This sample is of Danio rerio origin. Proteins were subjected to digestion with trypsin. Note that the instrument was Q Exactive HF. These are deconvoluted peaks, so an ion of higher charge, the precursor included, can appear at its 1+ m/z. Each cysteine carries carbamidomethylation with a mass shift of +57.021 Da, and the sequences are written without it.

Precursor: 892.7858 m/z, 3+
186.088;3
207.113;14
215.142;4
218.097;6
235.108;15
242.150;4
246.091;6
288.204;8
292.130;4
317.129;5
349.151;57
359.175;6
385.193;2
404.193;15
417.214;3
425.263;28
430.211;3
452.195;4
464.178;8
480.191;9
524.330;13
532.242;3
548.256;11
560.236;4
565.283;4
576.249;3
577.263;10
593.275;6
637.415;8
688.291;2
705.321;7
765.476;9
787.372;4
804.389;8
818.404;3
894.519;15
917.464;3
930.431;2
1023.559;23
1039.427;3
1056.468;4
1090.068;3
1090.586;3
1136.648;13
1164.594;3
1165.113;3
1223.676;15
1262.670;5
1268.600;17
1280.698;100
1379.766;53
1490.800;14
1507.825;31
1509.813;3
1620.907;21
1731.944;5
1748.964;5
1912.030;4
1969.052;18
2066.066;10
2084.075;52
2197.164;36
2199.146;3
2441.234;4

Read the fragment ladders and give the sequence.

Charge 3+ and m/z 892.7858 put the neutral mass of the precursor at 2675.336 Da.

Beginning at water plus a proton (19.018), read the y ions from the C-terminus:
y2 288.204: +269.186 = a gap consistent with L/I + R
y3 425.263: +137.059 = H
y4 524.330: +99.067 = V
y5 637.415: +113.085 = L/I
y6 765.476: +128.061 = Q
y7 894.519: +129.043 = E
y8 1023.559: +129.040 = E
y9 1136.648: +113.089 = L/I
y10 1223.676: +87.028 = S
y11 1280.698: +57.022 = G
y12 1379.766: +99.068 = V
y13 1507.825: +128.059 = Q
y14 1620.907: +113.082 = L/I
y15 1748.964: +128.057 = Q
y16 1912.030: +163.066 = Y
y17 1969.052: +57.022 = G
y18 2084.075: +115.023 = a mass that would fit D
y19 2197.164: +113.089 = L/I
MH+ - last y ion: 479.18 = residues left unassigned

The b series is read from the N-terminus and starts from a proton (1.007):
b2 235.108: +234.101 = a gap consistent with A + Y, or F + S, or H + P
b3 349.151: +114.043 = N
b4 480.191: +131.040 = M
b5 593.275: +113.084 = L/I

Reading, N- to C-terminus: {234.101}NML{115.023}GYQLQVGSLEEQLVH{269.186} (unresolved stretches are given as masses). L = Leu or Ile.

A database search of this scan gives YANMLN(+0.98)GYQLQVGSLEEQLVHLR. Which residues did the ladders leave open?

YA weighs 234.100, for the gap of 234.101.
N(+0.98) weighs 115.027, for the gap of 115.023.
LR weighs 269.185, for the gap of 269.186.
Its calculated mass is 2675.338 Da, and the precursor gives 2675.336.

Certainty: confident, 98%
Assigned peaks: 186.09: internal-AN, 207.11: a2, 218.10: internal-NM-CO, 235.11: b2, 242.15: internal-QL, 246.09: internal-NM, 288.20: y2, 292.13: internal-YQ, 317.13: internal-ANM, 349.15: b3, 359.18: internal-NML, 425.26: y3, 430.21: internal-ANML, 452.20: a4, 464.18: internal-N(+0.98)GYQ, 480.19: b4, 524.33: y4, 565.28: a5, 576.25: b5-NH3, 593.28: b5, 637.42: y5, 765.48: y6, 894.52: y7, 1023.56: y8, 1039.43: b9-NH3, 1136.65: y9, 1223.68: y10, 1280.70: y11, 1379.77: y12, 1490.80: y13-NH3, 1507.83: y13, 1620.91: y14, 1731.94: y15-NH3, 1748.96: y15, 1912.03: y16, 1969.05: y17, 2066.07: y18-H2O, 2084.08: y18, 2197.16: y19